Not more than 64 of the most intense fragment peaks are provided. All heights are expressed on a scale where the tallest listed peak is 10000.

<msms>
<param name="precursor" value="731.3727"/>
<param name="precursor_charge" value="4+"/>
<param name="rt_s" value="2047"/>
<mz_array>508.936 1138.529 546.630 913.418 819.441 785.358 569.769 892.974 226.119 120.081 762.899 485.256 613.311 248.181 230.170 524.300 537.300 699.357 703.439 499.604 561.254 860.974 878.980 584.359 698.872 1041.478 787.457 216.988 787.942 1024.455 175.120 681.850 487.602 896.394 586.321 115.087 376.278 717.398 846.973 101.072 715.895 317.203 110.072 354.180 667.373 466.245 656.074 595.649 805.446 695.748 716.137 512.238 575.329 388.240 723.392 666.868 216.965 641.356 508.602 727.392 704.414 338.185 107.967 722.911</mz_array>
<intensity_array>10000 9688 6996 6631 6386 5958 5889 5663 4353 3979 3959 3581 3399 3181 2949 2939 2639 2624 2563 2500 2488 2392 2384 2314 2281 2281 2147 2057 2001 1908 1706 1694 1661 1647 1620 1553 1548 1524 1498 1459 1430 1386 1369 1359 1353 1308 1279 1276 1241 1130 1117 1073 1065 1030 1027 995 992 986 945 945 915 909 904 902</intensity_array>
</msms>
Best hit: (tmt)-SPM(ox)EK(tmt)PHN(deam)GALFPQQGDFQYR [85%]; or (tmt)-SP(ox)MEK(tmt)PHN(deam)GALFPQQGDFQYR [10%]
The peaks do not settle the modification site.
Error: +2.8 ppm | Explained intensity: 67% | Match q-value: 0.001 | Measured neutral mass: 2921.462 Da | Stretches of unproven order: P2-K5, P6-H7, G16-D17
Fragment annotation (top candidate):
Imm-Q	101.072
Imm-H	110.072
Imm-F	120.081
y1	175.120
internal PQ	226.119
whole tag	230.170
b1	317.203
y2	338.185
internal PQQ	354.180
y3	466.245
b9^3+	485.256
b10^3+	508.936
y8-H2O^2+	512.238
b5^2+	524.300
b11^3+	546.630
y9-NH3^2+	561.254
y9^2+	569.769
internal EK(tmt)P	584.359
b12^3+	595.649
y4	613.311
b7^2+	641.356
b8^2+	698.872
b10^2+	762.899
y6	785.358
b11^2+	819.441
b12^2+	892.974
y7-NH3	896.394
y7	913.418
y8-NH3	1024.455
y8	1041.478
y9	1138.529

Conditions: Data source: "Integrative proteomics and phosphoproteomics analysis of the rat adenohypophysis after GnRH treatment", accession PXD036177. organism=Rattus norvegicus. Recorded for this sample: material: adenohypophysis; multiplexed conditions: negative control and GnRH (gonadorelin) treated. Protease for the digest: trypsin. Spectra were recorded on Q Exactive HF using HCD fragmentation.